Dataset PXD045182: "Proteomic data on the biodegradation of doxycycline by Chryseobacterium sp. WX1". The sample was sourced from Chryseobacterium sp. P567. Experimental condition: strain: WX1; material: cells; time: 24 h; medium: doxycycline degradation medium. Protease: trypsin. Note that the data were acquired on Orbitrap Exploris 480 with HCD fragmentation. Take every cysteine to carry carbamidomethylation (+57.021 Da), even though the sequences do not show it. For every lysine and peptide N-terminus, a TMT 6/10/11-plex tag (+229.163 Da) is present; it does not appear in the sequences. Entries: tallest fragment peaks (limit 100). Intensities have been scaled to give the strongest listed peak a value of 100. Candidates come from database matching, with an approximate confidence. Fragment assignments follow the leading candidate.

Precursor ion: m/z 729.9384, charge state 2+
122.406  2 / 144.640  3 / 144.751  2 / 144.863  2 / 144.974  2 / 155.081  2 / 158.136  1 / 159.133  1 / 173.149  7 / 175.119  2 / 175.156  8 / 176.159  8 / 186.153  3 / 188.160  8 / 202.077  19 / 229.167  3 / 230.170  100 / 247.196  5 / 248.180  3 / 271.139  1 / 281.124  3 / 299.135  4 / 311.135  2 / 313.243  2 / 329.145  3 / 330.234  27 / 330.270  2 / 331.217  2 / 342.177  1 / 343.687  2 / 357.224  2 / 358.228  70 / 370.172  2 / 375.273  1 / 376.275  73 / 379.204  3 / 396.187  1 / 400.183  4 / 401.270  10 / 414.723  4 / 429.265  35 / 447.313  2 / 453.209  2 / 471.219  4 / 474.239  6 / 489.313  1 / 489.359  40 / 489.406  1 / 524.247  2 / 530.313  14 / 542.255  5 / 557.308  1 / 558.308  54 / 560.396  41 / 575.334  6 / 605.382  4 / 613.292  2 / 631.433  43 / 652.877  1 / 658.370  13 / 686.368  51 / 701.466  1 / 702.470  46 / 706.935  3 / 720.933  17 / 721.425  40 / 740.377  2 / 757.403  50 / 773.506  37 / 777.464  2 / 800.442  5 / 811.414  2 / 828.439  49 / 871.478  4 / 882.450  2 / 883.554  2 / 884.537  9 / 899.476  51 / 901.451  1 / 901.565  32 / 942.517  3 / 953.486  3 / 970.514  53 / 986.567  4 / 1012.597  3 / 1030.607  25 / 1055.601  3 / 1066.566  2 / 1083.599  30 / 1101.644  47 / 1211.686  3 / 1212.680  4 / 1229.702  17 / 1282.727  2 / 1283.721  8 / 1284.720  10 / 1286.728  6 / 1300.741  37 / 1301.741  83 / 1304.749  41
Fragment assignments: y1+ +K = 376.275, y2+ +L = 489.359, y3+ +A = 560.396, y4+ +A = 631.433, y5+ +A = 702.470, y6+ +A = 773.506, y7+ +Q = 901.565, y8+ +E = 1030.607, y9+ +A = 1101.644, b1+ +Q = 358.228, b2+ +A = 429.265, b3+ +E = 558.308, b4+ +Q = 686.368, b5+ +A = 757.403, b6+ +A = 828.439, b7+ +A = 899.476, b8+ +A = 970.514, b9+ +L = 1083.599, y7-NH3+ = 884.537, y8-H2O+ = 1012.597, b5-NH3+ = 740.377, b6-NH3+ = 811.414, b7-NH3+ = 882.450, b8-NH3+ = 953.486, b9-NH3+ = 1066.566, a1+ = 330.234, a2+ = 401.270, a3+ = 530.313, a4+ = 658.370, a6+ = 800.442, a7+ = 871.478, a8+ = 942.517, a9+ = 1055.601, precursor-H2O++ = 720.933, precursor-NH3++ = 721.425, int. QAA = 271.139, int. AEQ-H2O = 311.135, int. AEQ = 329.145, int. QAAA = 342.177, int. AEQA = 400.183, whole tag = 230.170
Best match: QAEQAAAALK, 0.99
Precursor error: +1.0 ppm | Explained intensity: 75% | Bonds covered: 9 of 9 | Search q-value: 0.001 | Measured neutral mass: 1457.862 Da